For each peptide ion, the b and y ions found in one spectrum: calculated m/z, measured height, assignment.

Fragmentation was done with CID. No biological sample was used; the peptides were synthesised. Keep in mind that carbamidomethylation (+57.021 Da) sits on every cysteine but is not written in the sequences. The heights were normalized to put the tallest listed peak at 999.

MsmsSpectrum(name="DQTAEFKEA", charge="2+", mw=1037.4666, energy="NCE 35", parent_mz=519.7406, peakList=[(219.0975, 80, "y2"), (244.0928, 460, "b2"), (345.1405, 190, "b3"), (347.1925, 250, "y3"), (347.6740, 40, "y6++"), (398.1978, 240, "y7++"), (410.6954, 40, "b7++"), (416.1776, 120, "b4"), (462.2271, 40, "y8++"), (475.2167, 909, "b8++"), (494.2609, 340, "y4"), (545.2202, 180, "b5"), (623.3035, 420, "y5"), (692.2886, 290, "b6"), (694.3406, 490, "y6"), (795.3883, 999, "y7"), (820.3835, 240, "b7"), (949.4261, 160, "b8")])

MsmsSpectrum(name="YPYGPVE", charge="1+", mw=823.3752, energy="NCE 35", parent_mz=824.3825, peakList=[(247.1288, 10, "y2"), (261.1234, 70, "b2"), (344.1816, 260, "y3"), (401.2031, 430, "y4"), (424.1867, 160, "b3"), (481.2082, 310, "b4"), (564.2664, 220, "y5"), (578.2609, 70, "b5"), (661.3192, 559, "y6"), (677.3293, 999, "b6")])

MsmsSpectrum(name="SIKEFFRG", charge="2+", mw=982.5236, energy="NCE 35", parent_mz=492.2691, peakList=[(201.1234, 30, "b2"), (232.1404, 10, "y2"), (329.2183, 20, "b3"), (379.2088, 70, "y3"), (392.2110, 999, "y6++"), (448.7531, 50, "y7++"), (454.7531, 90, "b7++"), (458.2609, 110, "b4"), (526.2772, 310, "y4"), (605.3293, 20, "b5"), (655.3198, 599, "y5"), (783.4148, 280, "y6")])